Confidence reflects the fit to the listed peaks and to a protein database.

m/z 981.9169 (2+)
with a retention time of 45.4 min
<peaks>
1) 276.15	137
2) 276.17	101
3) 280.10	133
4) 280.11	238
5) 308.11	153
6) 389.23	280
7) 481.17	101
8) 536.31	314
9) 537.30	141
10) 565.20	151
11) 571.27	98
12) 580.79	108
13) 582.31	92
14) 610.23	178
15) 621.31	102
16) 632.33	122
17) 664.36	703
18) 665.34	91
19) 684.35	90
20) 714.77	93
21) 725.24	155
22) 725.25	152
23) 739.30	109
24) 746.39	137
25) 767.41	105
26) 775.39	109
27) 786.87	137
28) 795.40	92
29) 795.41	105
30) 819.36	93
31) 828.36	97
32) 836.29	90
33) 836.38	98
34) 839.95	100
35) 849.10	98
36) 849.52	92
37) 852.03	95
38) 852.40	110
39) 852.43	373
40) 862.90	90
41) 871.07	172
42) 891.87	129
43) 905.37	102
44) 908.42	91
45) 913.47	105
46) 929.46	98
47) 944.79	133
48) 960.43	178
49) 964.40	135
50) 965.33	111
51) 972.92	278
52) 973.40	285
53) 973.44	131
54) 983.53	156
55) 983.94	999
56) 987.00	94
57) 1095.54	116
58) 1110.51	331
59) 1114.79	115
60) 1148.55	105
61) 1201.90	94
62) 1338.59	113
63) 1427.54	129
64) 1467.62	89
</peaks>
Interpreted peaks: y2 +EK = 276.15; y3 +L = 389.23; y4 +F = 536.31; y6 +GA = 664.36; y7 +M = 795.41; y8 +G = 852.43; y10 +EE = 1110.51; y13 +NDQ = 1467.62; y15++ +ST = 828.36; b2 +C[+57.0215]F = 308.11; b5 +STN = 610.23; b6 +D = 725.25; b13 = 1427.54; y15-H2O++ = 819.36; b7-NH3 = 836.29; b8-NH3 = 965.33; a2 = 280.11; p-H2O++ = 972.92; p-NH3++ = 973.40
Proposed peptide: C[+57.0215]FSTNDQEEGMGAFLEK
Reliability: very high
Modified residues: carbamidomethylation on C1
Calculated monoisotopic mass: 1961.8135 Da
Mass error: +2.9 ppm
Explained intensity: 41%
Bonds covered: 11 of 16
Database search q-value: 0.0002
Protein match: 3-hydroxypropionyl-coenzyme A dehydratase (NEF87_002967, A0ABY6HT37)
Protein positions: 235-251
Protein's organism: Candidatus Lokiarchaeum
Precursor neutral mass: 1961.819 Da
Residues the ladder does not order: C1-F2, S3-T4, G12-A13, E16-K17

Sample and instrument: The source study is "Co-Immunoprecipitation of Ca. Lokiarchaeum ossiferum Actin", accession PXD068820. Taxonomy: Candidatus Lokiarchaeum ossiferum. Mild formaldehyde crosslinking, detergent lysis, anti-Lokiactin or IgG magnetic-bead IP; on-bead LysC/trypsin digestion, C18 StageTips; nanoLC (Aurora C18, 60 min gradient) on timsTOF HT in DDA-PASEF mode; FragPipe label-free quantification. The sample: material: formaldehyde-crosslinked cell lysate; treatment: IgG beads (control); extract: immunoprecipitation, on-bead digest. Proteins were subjected to digestion with trypsin. Acquisition instrument: timsTOF HT.